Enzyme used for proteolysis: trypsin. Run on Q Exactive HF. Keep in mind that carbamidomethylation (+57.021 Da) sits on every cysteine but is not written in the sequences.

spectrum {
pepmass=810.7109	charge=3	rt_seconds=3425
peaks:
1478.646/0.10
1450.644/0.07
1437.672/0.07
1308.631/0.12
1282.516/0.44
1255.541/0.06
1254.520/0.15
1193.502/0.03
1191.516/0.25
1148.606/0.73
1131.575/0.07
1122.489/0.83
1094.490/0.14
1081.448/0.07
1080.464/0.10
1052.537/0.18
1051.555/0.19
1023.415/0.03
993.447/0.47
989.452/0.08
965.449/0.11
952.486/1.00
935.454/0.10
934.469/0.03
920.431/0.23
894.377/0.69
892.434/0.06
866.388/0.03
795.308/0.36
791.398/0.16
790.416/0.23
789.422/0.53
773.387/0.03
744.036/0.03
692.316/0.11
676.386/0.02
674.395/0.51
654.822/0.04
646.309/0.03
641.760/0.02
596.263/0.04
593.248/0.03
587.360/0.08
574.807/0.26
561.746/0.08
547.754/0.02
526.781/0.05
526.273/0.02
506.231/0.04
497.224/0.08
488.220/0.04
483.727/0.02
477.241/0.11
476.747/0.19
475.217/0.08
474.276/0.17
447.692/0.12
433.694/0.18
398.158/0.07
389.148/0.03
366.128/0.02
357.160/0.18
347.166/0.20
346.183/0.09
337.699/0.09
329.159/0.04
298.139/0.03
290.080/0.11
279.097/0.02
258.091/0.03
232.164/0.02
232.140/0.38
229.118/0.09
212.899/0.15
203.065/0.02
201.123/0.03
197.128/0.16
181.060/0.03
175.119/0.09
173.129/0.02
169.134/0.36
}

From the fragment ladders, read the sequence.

Charge 3+ and m/z 810.7109 put the neutral mass of the precursor at 2429.111 Da.

y ladder (C-terminus first), start = water + proton (19.018):
y1 175.119: +156.101 = R
y2 232.140: +57.021 = G
y3 346.183: +114.043 = N
y4 474.276: +128.093 = K
y5 587.360: +113.084 = L/I
y6 674.395: +87.035 = S
y7 789.422: +115.027 = D
y8 952.486: +163.064 = Y
y9 1051.555: +99.069 = V
y10 1148.606: +97.051 = P
y11 1308.631: +160.025 = C(+57.02)
y12 1437.672: +129.041 = E
From the end of the y ladder to the whole peptide (MH+): 992.45 = an open gap

We read the b series from the N-terminus, starting from a proton (1.007):
b2 203.065: +202.058 = possibly A + M, or D + S (order not shown)
b4 506.231: +303.166 = possibly F + R (order not shown)
b6 795.308: +289.077 = possibly C(+57.02) + E (order not shown)
b7 894.377: +99.069 = V
b8 993.447: +99.070 = V
b9 1122.489: +129.042 = E
b10 1282.516: +160.027 = C(+57.02)
b12 1478.646: +196.130 = possibly P + V (order not shown)

These singly charged ions give only part of the sequence: [202.058 Da][303.166 Da][289.077 Da]VVECPVYDSLKNGR. Read L as L or I.

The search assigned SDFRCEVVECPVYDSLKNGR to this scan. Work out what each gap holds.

202.058 = SD (calculated 202.059)
303.166 = FR (calculated 303.170)
289.077 = C[Carbamidomethyl]E (calculated 289.073)
Calculated mass 2429.110 Da; observed 2429.111 Da.

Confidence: confident, 99%
Fragment matches: y_1 at 175.119; y_2 at 232.140; y_3 at 346.183; y_4 at 474.276; y_5 at 587.360; y_6 at 674.395; y_6²⁺ at 337.699; y_7 at 789.422; y_8 at 952.486; y_8²⁺ at 476.747; y_9 at 1051.555; y_9²⁺ at 526.273; y_10 at 1148.606; y_10²⁺ at 574.807; y_11 at 1308.631; y_11²⁺ at 654.822; y_12 at 1437.672; b_2 at 203.065; b_4 at 506.231; b_6 at 795.308; b_6²⁺ at 398.158; b_7 at 894.377; b_7²⁺ at 447.692; b_8 at 993.447; b_8²⁺ at 497.224; b_9 at 1122.489; b_9²⁺ at 561.746; b_10 at 1282.516; b_10²⁺ at 641.760; b_12 at 1478.646; y_3-NH3 at 329.159; y_8-H2O at 934.469; y_8-NH3 at 935.454; y_10-NH3 at 1131.575; y_11-NH3²⁺ at 646.309; b_4-H2O at 488.220; b_6-H2O²⁺ at 389.148; a_8 at 965.449; a_9 at 1094.490; a_10 at 1254.520; a_12 at 1450.644; internal PV-CO at 169.134; internal SL-CO at 173.129; internal PV at 197.128; internal SL at 201.123; internal EV at 229.118; internal CP at 258.091; internal YD at 279.097; internal CE at 290.080; internal CPV at 357.160; internal YDS at 366.128; internal PVYD at 475.217; internal FRCE at 593.248